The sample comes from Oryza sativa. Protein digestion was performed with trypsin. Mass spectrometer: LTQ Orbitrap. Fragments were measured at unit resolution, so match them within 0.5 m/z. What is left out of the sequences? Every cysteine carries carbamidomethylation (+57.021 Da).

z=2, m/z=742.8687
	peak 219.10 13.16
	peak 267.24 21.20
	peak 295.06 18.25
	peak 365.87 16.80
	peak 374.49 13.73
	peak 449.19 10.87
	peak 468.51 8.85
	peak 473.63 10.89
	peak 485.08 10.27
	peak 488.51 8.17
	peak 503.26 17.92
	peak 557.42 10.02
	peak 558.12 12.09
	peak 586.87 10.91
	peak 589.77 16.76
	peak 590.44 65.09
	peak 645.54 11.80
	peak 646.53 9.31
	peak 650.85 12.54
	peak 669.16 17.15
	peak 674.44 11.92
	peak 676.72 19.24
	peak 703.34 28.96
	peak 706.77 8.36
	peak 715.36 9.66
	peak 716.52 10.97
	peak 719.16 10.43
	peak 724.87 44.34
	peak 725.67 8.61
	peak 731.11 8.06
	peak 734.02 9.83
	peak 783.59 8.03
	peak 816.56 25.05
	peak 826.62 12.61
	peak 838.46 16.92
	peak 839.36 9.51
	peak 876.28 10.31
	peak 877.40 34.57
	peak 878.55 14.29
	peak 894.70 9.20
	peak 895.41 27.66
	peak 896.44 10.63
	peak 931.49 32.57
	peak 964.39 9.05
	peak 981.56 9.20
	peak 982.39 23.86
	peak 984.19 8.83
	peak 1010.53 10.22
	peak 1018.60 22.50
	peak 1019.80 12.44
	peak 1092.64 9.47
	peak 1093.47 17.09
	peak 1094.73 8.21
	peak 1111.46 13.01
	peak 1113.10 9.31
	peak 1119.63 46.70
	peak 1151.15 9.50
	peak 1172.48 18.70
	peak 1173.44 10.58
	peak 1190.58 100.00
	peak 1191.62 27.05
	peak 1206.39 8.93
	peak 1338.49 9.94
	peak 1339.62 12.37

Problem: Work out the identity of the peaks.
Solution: y4 = 503.26; y5 = 590.44; y6 = 703.34; y7 = 816.56; y8 = 931.49; y9 = 1018.60; y10 = 1119.63; y11 = 1190.58; b2 = 295.06; b6 = 669.16; b8 = 895.41; b9 = 982.39; b10 = 1111.46; b12 = 1338.49; b4-H2O = 449.19; b8-H2O = 877.40; b9-H2O = 964.39; b10-H2O = 1093.47; a2 = 267.24; prec-H2O^2 = 734.02; b8-H2O isotope = 878.55; b8 isotope = 896.44; y11 isotope = 1191.62

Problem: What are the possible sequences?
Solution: YMATSDLLSELNK, 0.99

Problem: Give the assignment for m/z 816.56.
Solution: The peak at m/z 816.56 is y7: the last 7 residues (LLSELNK), charge 1+.

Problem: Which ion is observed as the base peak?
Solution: The peak at m/z 1190.58 comes from y11, that is, the last 11 residues (ATSDLLSELNK), charge 1+.